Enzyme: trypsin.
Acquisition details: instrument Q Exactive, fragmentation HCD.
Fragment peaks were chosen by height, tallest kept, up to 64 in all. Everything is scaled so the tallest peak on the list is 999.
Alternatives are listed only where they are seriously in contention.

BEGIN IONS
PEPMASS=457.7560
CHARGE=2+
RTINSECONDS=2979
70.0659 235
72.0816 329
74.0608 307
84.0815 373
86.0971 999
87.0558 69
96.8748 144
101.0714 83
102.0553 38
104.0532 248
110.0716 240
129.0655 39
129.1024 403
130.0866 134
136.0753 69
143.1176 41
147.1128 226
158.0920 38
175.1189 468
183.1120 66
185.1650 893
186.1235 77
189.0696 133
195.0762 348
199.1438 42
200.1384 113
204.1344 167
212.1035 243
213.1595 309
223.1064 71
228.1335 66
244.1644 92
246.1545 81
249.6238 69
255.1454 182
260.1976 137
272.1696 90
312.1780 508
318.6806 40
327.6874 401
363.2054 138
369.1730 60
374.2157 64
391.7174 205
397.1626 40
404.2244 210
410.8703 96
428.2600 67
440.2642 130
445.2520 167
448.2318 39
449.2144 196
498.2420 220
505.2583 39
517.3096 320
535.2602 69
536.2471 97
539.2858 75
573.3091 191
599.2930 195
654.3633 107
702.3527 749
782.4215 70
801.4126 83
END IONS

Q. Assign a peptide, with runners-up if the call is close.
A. LVEQAQAR
ID confidence: confident

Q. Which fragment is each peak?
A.
72.0816,immonium V
86.0971,immonium L/I
101.0714,immonium Q
102.0553,immonium E
158.0920,y1-17
175.1189,y1
185.1650,a2
213.1595,b2
246.1545,y2
374.2157,y3
445.2520,y4
573.3091,y5
702.3527,y6